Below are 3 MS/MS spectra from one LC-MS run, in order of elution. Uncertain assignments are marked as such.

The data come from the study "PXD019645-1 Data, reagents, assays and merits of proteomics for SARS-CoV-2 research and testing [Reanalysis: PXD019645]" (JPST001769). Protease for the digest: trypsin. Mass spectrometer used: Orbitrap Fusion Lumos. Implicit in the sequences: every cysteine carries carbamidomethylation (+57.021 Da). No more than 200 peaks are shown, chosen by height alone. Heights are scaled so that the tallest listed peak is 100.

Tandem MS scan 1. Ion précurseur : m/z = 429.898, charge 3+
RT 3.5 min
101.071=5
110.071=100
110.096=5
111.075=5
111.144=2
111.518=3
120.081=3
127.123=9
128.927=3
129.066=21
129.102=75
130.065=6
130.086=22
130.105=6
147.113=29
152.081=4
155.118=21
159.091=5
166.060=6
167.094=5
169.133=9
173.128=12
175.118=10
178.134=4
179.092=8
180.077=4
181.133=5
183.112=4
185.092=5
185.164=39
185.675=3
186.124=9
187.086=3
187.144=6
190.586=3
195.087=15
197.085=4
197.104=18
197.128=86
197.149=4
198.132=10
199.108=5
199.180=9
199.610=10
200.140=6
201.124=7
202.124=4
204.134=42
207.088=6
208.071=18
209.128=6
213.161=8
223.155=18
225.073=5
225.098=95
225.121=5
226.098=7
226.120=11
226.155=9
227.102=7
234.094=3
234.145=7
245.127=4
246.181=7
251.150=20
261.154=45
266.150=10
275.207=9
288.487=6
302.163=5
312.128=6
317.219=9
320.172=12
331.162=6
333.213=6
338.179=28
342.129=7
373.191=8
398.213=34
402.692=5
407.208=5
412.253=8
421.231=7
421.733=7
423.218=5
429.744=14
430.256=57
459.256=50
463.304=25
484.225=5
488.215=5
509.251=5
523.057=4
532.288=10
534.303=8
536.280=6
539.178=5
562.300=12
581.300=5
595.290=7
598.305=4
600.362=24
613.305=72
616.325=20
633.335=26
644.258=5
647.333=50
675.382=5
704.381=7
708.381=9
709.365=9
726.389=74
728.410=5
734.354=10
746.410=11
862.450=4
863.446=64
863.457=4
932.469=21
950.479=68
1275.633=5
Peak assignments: no ion series assigned
First choice: no confident match
Observed mass: 1286.672 Da

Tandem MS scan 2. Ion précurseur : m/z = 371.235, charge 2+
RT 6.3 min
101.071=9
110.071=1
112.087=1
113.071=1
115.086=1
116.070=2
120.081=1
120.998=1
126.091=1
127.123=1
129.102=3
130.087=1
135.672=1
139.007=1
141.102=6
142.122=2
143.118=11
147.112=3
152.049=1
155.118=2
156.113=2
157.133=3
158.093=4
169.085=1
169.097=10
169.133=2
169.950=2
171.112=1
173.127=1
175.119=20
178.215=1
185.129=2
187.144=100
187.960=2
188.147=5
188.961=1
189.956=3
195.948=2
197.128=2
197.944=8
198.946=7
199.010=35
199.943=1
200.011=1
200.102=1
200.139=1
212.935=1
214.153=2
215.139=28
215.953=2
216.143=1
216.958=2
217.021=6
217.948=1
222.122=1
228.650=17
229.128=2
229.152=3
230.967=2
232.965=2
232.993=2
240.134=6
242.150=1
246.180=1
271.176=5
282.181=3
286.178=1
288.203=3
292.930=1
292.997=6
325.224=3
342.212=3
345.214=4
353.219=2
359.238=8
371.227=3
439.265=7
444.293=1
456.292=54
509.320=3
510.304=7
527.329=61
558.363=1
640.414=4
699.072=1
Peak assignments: 187.144 a2; 527.329 y5; 456.292 y4; 215.139 b2; 175.119 y1; 228.650 y4^2+; 169.097 int(AP); 359.238 y3; 510.304 y5-17; 439.265 y4-17; 240.134 int(APA); 141.102 int(AP-28); 188.147 a2 13C; 271.176 y2-17; 158.093 y1-17; 640.414 y6; 229.152 y4^2+ 13C; 282.181 int(LAP); 342.212 y3-17; 157.133 int(LA-28); 288.203 y2; 185.129 int(LA); 197.128 b2-18; 353.219 int(LAPA); 216.143 b2 13C; 286.178 b3; 112.087 immonium R-17
First choice: TLAPALR
Estimated confidence: 0.65
Runners-up: TLPAAIR (0.10); other (0.25)
Observed mass: 740.455 Da

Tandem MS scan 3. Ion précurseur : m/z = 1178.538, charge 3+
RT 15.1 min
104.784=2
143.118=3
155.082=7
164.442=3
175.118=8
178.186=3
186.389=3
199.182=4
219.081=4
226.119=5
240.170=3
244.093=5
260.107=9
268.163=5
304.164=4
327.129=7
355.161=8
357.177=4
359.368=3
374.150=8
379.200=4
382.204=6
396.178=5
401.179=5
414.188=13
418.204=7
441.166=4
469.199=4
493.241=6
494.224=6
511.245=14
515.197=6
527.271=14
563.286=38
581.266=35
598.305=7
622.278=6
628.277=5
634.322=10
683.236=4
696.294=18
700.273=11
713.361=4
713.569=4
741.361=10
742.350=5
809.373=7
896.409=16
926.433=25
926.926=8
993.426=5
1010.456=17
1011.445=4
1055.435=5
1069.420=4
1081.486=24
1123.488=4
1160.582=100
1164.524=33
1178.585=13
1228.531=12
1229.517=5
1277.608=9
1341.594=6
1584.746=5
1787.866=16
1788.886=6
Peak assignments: 1160.582 y20^2+; 581.266 y4; 1164.524 y10-64; 926.433 y16^2+; 1081.486 y9; 696.294 y5; 1010.456 y8; 1787.866 y16-64; 896.409 y7; 1228.531 y10; 700.273 b6; 741.361 int(PQECLL); 260.107 b2; 1277.608 y11-64; 355.161 int(PQE); 374.150 b3; 175.118 y1; 809.373 y6; 155.082 int(PG); 327.129 int(NPD); 418.204 y3; 1341.594 y11; 628.277 int(PQECL); 226.119 int(PQ); 268.163 int(PGL); 244.093 int(NE); 993.426 y8-17; 401.179 y3-17; 683.236 b6-17; 304.164 y2; 357.177 int(LNE); 219.081 int(M[Oxidation]A)
First choice: VCNPDNPQECLLLEPGLNEIM[Oxidation]ANSLDYNER
Estimated confidence: 0.99
Runners-up: none in contention
Chemical formula: C147H233N41O54S3
Calculated monoisotopic mass: 3532.5909 Da
Bonds covered: 16 of 29
Observed mass: 3532.592 Da